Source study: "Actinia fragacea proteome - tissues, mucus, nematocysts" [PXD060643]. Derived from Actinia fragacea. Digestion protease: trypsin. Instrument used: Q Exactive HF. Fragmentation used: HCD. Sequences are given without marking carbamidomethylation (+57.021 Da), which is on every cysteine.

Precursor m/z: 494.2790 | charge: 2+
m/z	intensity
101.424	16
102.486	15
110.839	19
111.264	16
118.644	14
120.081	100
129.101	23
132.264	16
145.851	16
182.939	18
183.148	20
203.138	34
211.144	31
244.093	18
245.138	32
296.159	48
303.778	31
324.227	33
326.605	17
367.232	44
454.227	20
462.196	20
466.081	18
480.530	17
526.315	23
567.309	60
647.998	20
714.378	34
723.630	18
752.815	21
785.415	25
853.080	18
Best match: QDPIIFALA
Match confidence: probable
Theoretical neutral mass: 986.5437 Da | Protein match: RNA-binding protein RO60 (LOC116296927, A0A6P8HZQ9) | Location: 106-114 | Residues the ladder does not order: Q1-D2, P3-I4, L8-A9
Ions assigned: 203.138 (y2) | 244.093 (b2) | 454.227 (b4) | 567.309 (b5) | 714.378 (b6) | 785.415 (b7) | 324.227 (int PII) | 120.081 (imm F)